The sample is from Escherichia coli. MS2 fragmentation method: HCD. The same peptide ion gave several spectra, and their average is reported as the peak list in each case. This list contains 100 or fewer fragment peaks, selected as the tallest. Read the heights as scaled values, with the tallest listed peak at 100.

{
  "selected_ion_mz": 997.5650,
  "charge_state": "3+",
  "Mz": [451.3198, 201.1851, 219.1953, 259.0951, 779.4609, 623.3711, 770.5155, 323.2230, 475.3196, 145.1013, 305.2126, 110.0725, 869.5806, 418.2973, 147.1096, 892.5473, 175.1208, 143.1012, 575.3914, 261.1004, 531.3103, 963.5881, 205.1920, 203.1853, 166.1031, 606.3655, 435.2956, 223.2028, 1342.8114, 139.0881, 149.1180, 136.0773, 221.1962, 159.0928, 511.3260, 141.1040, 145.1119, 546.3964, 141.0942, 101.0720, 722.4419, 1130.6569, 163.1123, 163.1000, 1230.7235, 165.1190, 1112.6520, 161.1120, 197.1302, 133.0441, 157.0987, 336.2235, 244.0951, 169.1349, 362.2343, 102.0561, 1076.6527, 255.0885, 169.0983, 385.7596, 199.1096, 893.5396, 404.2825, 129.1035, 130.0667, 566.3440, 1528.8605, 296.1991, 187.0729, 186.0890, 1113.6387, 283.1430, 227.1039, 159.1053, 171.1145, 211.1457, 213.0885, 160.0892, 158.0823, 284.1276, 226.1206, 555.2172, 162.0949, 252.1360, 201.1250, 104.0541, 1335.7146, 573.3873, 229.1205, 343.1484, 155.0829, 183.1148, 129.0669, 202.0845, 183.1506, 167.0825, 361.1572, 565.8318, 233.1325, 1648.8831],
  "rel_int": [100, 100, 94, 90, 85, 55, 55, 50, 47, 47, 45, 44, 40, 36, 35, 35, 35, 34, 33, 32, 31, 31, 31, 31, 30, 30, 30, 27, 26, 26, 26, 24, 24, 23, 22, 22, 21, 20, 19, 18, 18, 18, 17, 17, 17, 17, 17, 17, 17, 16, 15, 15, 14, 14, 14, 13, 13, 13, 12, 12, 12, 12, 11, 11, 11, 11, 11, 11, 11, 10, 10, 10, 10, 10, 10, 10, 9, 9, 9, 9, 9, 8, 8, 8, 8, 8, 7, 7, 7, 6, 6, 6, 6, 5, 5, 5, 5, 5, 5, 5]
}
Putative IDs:
  [iTRAQ8plex]-LGVPVVC[Carbamidomethyl]TVIGEGGSGGALAIGVGDK[iTRAQ8plex] (confident)
PTMs: an iTRAQ 8-plex tag on the N-terminus, carbamidomethylation on C7 and an iTRAQ 8-plex tag on K26
Elemental formula: C117[13C]14H224N34[15N]2O40S
Theoretical neutral mass: 2989.6732 Da
Share of listed intensity explained: 35%
Protein match: Acetyl-coenzyme A carboxylase carboxyl transferase subunit alpha (accA, P0ABD5)
Position in protein: 191-216
Stretches of unproven order: V3-V5, C7-T8, V9-I10, G11-E12, G13-A18
Marked peaks: 451.3198 -> y1, 779.4609 -> y5, 623.3711 -> y3, 770.5155 -> b5, 475.3196 -> b2, 305.2126 -> intact tag, 869.5806 -> b6, 418.2973 -> b1, 892.5473 -> y6, 963.5881 -> y7, 1342.8114 -> b10, 546.3964 -> a3, 722.4419 -> y4, 1130.6569 -> b8, 1112.6520 -> b8-H2O, 133.0441 -> Imm-C(cam), 244.0951 -> internal GEG, 102.0561 -> Imm-E, 1076.6527 -> y8, 893.5396 -> y6 M+1, 566.3440 -> y2, 1528.8605 -> b12, 296.1991 -> internal VPV, 186.0890 -> internal GGA, 1113.6387 -> b8-H2O M+1, 343.1484 -> internal VC[Carbamidomethyl]T-H2O, 202.0845 -> internal GGS, 361.1572 -> internal VC[Carbamidomethyl]T, 565.8318 -> y9-NH3^2+, 1648.8831 -> y16